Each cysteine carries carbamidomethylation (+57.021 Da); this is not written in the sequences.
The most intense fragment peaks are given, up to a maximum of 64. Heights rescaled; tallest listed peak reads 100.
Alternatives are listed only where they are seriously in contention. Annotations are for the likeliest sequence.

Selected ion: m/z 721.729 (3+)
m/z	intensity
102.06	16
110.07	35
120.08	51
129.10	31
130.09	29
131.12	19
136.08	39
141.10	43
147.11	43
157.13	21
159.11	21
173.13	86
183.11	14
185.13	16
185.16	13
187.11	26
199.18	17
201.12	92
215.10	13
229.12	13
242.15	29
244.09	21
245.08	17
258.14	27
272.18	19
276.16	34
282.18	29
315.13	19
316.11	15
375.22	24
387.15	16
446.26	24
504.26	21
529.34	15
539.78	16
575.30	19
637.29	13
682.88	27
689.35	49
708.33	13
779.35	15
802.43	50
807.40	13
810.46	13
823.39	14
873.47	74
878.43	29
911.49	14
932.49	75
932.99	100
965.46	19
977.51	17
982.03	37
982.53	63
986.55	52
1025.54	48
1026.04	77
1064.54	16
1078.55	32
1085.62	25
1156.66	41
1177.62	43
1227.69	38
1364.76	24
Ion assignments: y(1) = 147.11, y(2) = 276.16, y(3) = 375.22, y(4) = 446.26, y(5) = 575.30, y(6) = 689.35, y(7) = 802.43, y(8) = 873.47, y(9) = 986.55, y(10) = 1085.62, y(11) = 1156.66, y(12) = 1227.69, y(13) = 1364.76, y(13)^2 = 682.88, y(16)^2 = 810.46, y(18)^2 = 932.49, y(19)^2 = 982.03, y(20)^2 = 1025.54, b(2) = 201.12, b(10)^2 = 504.26, b(11) = 1078.55, b(11)^2 = 539.78, b(12) = 1177.62, y(1)-H2O = 129.10, y(1)-NH3 = 130.09, y(2)-H2O = 258.14, b(2)-H2O = 183.11, b(3)-H2O = 282.18, a(2) = 173.13, AL-CO internal = 157.13, SV-CO internal = 159.11, AL internal = 185.13, SV internal = 187.11, VD internal = 215.10, VE internal = 229.12, AAV internal = 242.15, NE internal = 244.09, DE internal = 245.08, NEA internal = 315.13, DEA internal = 316.11, DEAA internal = 387.15, imm E = 102.06, imm H = 110.07, y(18)^2 iso1 = 932.99, y(19)^2 iso1 = 982.53, y(20)^2 iso1 = 1026.04
Rank 1: LSVDEAALHAAVIAINEAVEK - 0.99
Calculated mass: 2162.1583 Da | Matched intensity: 81% | Protein match: Ras GTPase-activating-like protein IQGAP2 (IQGAP2, Q13576) | Position in protein: 207-227 | Species: Homo sapiens | Observed mass: 2162.165 Da | Residues the ladder does not order: D4-E5, A6-L8

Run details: Species: Homo sapiens. Experimental condition: method: Q Exactive, LC-MS/MS. The method of fragmentation was HCD.